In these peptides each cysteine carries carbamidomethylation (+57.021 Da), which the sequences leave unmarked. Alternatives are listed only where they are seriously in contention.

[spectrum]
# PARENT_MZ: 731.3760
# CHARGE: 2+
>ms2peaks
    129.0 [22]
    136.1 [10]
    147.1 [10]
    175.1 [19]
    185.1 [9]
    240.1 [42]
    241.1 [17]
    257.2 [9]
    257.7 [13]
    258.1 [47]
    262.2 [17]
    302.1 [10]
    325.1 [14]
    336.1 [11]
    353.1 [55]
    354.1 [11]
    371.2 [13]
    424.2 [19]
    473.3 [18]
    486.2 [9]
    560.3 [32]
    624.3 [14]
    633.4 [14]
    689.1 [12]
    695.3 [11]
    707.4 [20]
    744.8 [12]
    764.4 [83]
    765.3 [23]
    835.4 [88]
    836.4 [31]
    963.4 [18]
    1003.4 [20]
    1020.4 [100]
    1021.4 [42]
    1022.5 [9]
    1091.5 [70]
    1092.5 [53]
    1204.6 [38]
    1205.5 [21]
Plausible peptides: {"EQLAGQAGFGQLSR": "confident"}
Theoretical neutral mass: 1460.7372 Da; Precursor error: +0.2 ppm; Explained intensity: 81%; Bond coverage: 10 of 13; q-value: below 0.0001; Organism: Trichodesmium erythraeum; Neutral mass: 1460.737 Da
Annotation:
175.1 → y1
240.1 → b2-H2O
258.1 → b2
262.2 → y2
353.1 → b3-H2O
371.2 → b3
424.2 → b4-H2O
473.3 → y9-H2O++
486.2 → y4-NH3
560.3 → y5
707.4 → y6
764.4 → y7
765.3 → y7 isotope
835.4 → y8
836.4 → y8 isotope
963.4 → y9
1003.4 → y10-NH3
1020.4 → y10
1021.4 → y10 isotope
1091.5 → y11
1092.5 → y11 isotope
1204.6 → y12
1205.5 → y12 isotope

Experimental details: The origin of the sample is Trichodesmium erythraeum IMS101. Experimental condition: strain: IMS101. Proteolysis was carried out with trypsin. The instrument used was Orbitrap Fusion. MS2 resolution: low (0.5 m/z tolerance).